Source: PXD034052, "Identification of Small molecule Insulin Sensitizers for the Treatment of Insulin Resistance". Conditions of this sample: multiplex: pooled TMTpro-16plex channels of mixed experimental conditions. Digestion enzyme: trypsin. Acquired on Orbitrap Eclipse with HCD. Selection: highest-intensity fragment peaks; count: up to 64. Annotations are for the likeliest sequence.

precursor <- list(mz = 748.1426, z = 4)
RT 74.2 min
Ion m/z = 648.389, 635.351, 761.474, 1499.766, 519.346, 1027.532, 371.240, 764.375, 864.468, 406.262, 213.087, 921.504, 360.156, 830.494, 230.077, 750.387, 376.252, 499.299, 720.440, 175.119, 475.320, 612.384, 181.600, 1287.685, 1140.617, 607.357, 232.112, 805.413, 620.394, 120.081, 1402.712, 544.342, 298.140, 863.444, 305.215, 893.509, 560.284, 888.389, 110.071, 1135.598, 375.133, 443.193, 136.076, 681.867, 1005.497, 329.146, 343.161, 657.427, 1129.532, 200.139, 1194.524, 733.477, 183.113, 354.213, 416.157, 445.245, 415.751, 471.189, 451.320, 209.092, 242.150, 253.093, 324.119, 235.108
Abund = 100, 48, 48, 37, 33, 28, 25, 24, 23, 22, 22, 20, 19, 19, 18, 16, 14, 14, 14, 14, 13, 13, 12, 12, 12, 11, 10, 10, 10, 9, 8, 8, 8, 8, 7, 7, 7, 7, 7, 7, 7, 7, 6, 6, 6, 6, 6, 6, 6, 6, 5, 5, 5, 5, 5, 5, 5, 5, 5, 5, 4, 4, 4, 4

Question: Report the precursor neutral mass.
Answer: 2988.541 Da, the result of (m/z minus 1.00728) times 4.

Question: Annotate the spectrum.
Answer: 110.071 (H immonium) | 120.081 (F immonium) | 136.076 (Y immonium) | 175.119 (y(1)) | 213.087 (internal PD) | 230.077 (internal DN) | 242.150 (internal LQ) | 253.093 (internal DH) | 305.215 (tag ion) | 329.146 (internal VDN) | 343.161 (internal DNL) | 354.213 (y(3)-NH3) | 360.156 (internal PDF) | 371.240 (y(3)) | 375.133 (internal C(+57.02)VD) | 406.262 (b(1)) | 416.157 (internal YDH) | 499.299 (y(4)) | 519.346 (b(2)) | 612.384 (y(5)) | 620.394 (a(3)) | 648.389 (b(3)) | 733.477 (a(4)) | 750.387 (y(12)(2+)) | 761.474 (b(4)) | 805.413 (y(13)-H2O(2+)) | 864.468 (y(7)) | 893.509 (a(5)) | 921.504 (b(5)) | 1027.532 (y(8)) | 1135.598 (b(7)) | 1140.617 (y(9)) | 1287.685 (y(10)) | 1402.712 (y(11)) | 1499.766 (y(12))

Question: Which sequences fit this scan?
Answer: (+304.21)-TLELC(+57.02)VDNLQPDFLYDHIQPVR (confidence 0.99)

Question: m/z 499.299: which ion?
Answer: m/z 499.299 is labelled y(4), which refers to the last 4 residues (QPVR), charge 1+.

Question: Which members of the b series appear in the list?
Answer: b1, b2, b3, b4, b5 and b7.